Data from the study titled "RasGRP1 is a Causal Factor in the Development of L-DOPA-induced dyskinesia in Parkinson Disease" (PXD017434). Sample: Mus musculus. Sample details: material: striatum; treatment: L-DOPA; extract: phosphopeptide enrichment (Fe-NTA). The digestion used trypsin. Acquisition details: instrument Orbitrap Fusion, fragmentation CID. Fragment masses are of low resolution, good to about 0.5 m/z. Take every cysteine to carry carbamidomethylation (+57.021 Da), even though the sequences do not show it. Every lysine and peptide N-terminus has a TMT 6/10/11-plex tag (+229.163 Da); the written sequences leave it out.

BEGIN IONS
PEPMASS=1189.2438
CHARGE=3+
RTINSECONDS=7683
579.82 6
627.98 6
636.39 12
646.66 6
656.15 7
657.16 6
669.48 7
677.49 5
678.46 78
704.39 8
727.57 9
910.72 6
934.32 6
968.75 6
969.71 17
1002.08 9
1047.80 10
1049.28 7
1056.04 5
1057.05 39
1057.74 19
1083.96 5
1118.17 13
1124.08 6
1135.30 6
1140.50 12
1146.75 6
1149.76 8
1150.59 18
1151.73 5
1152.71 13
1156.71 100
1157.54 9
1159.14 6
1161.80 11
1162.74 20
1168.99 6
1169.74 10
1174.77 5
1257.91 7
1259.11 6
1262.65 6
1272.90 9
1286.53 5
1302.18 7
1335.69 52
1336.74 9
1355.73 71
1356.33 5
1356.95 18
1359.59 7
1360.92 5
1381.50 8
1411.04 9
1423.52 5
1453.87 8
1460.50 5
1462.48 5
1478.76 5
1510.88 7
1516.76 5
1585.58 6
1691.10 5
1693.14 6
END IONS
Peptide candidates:
- DTSLPKGDT(ph)PPPETITDTNLETPSDTER: toss-up, 40%
- DTS(ph)LPKGDTPPPETITDTNLETPSDTER: long shot, 30%
- DT(ph)SLPKGDTPPPETITDTNLETPSDTER: long shot, 15%
Source protein: Capping protein inhibiting regulator of actin like (Cracdl, E9Q3M9); Residues: 652-679; Organism: Mus musculus
Fragment assignments (first sequence):
704.39  y6
1047.80  y9 +LET
1161.80  y10 +N
1262.65  y11 +T
1478.76  y13 +TD
1057.05  y19++
646.66  b4
1272.90  b8
1453.87  b9 +T(ph)
1152.71  b17++
1381.50  b21++
1355.73  b9-H3PO4
678.46  b9-H3PO4++
1156.71  precursor-H3PO4+++